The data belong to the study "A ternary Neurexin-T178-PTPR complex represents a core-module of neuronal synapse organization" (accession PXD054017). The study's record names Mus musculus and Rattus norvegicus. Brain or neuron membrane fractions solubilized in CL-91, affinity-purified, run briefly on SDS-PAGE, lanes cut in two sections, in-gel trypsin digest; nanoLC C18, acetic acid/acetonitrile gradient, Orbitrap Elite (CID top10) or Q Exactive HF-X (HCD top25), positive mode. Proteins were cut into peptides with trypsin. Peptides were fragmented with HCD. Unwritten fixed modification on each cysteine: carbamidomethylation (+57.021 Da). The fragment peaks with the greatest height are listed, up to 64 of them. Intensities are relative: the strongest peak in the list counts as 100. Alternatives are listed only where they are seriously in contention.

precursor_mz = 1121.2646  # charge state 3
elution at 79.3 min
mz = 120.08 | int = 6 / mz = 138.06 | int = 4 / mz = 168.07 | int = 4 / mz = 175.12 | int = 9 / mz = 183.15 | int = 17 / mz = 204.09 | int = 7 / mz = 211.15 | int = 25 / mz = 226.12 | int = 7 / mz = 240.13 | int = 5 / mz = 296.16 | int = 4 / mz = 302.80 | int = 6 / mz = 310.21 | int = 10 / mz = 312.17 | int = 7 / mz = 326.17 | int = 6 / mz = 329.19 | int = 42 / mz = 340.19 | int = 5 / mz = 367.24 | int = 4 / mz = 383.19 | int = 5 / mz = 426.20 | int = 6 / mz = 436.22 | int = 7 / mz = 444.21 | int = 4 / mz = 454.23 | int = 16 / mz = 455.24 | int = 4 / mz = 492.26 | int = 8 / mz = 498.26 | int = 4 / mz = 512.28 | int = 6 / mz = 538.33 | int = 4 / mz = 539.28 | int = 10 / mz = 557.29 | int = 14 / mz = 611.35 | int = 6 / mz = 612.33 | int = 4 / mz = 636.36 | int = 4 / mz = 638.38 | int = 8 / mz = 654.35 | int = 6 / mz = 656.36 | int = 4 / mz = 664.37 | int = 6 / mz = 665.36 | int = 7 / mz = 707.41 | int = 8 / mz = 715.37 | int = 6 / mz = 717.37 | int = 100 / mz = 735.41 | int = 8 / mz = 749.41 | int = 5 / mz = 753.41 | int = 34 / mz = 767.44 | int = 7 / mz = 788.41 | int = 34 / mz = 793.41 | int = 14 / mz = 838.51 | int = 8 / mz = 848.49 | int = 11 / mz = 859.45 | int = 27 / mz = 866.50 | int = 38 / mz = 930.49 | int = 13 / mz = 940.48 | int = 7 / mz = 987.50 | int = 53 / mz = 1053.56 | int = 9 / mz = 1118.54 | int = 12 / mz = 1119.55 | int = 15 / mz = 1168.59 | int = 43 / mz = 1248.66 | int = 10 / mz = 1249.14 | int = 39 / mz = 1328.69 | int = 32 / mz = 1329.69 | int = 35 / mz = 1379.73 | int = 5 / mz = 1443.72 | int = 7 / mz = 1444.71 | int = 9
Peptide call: GSLADLPLVPPTSAPLEFLDPLMGAAAPQYPGR
Posterior probability: 99%
Modified residues: none
Calculated monoisotopic mass: 3360.7428 Da
Error: +8.7 ppm
Explained intensity: 67%
Observed mass: 3360.772 Da
Residues the ladder does not order: G1-D5, P10-L19, P21-L22, P28-Q29, P31-G32
Fragment ions:
175.12  y1
329.19  y3
492.26  y4
717.37  y6
788.41  y7
859.45  y8
930.49  y9
987.50  y10
1118.54  y11
1328.69  y13
1443.72  y14
444.21  b5
557.29  b6
654.35  b7
767.44  b8
866.50  b9
312.17  y3-17
240.13  b3-18
426.20  b5-18
539.28  b6-18
749.41  b8-18
848.49  b9-18
838.51  a9
183.15  int LP-28
211.15  int LP
226.12  int PQ
296.16  int PPT
310.21  int PLV
326.17  int DLP
340.19  int PLE
715.37  int PLEFLD
120.08  Imm-F
1119.55  y11+i
1329.69  y13+i